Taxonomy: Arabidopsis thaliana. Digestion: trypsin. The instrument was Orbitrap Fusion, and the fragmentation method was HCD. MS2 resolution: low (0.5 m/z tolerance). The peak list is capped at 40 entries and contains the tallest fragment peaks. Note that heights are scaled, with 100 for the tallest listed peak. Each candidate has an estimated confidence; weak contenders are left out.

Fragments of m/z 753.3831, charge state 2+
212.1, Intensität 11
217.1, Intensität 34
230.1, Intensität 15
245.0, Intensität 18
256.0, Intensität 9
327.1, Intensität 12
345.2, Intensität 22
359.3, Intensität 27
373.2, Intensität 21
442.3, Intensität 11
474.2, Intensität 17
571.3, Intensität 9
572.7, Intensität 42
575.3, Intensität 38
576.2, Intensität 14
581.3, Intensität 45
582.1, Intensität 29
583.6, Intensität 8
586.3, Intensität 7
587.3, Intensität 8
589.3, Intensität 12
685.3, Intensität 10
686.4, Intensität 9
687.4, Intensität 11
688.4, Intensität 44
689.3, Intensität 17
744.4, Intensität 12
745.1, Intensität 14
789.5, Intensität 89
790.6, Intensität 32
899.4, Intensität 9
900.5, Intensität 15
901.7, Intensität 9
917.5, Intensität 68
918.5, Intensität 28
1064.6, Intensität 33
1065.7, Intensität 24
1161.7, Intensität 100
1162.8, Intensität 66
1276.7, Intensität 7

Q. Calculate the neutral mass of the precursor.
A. 1504.752 Da, from (m/z − 1.00728) × 2.

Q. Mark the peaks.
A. 212.1: b3-H2O, 230.1: b3, 327.1: b4-H2O, 345.2: b4, 359.3: y3, 442.3: b5, 474.2: y4, 571.3: b6-H2O, 575.3: y5, 576.2: y5 M+1, 581.3: y10 2+, 589.3: b6, 688.4: y6, 689.3: y6 M+1, 744.4: precursor-H2O 2+, 789.5: y7, 790.6: y7 M+1, 899.4: y8-H2O, 900.5: y8-NH3, 901.7: y8-NH3 M+1, 917.5: y8, 918.5: y8 M+1, 1064.6: y9, 1065.7: y9 M+1, 1161.7: y10, 1162.8: y10 M+1, 1276.7: y11

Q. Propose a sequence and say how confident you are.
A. AGTDPFQTITDAIR, probability 99%